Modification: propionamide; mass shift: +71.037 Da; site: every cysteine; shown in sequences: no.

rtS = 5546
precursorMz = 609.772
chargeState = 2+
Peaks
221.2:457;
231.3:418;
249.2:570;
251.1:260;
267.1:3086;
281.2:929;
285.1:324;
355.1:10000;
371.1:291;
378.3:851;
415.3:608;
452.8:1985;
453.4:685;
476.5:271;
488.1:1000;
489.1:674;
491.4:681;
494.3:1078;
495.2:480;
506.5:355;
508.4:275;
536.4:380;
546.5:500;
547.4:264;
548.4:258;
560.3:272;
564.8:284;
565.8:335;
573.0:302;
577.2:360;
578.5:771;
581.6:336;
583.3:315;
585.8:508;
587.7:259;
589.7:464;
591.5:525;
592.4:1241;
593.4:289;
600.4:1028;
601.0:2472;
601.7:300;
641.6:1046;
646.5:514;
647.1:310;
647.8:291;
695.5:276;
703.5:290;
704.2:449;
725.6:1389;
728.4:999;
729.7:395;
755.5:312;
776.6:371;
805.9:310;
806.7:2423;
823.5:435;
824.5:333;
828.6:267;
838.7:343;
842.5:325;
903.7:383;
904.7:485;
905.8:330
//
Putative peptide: TEFLSFMNTE
Confidence: 0.99
Alternative assignments: nothing close
Chemical formula: C54H79N11O19S; Monoisotopic mass: 1217.5274 Da; Explained intensity: 22%; Species: Homo sapiens; Order not shown by the fragments: T1-F3, M7-N8, T9-E10
Ion assignments:
y2 249.2
y4 494.3
y5 641.6
y6 728.4
b3 378.3
b4 491.4
b5 578.5
b6 725.6
y7-18 823.5
precursor-18^2 601.0
y4 M+1 495.2

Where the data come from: Taxonomy: Homo sapiens. Sample conditions: material: neurons. The protease here was trypsin. Spectra were recorded on LTQ Orbitrap Velos using CID fragmentation. Fragment masses are of low resolution, good to about 0.5 m/z.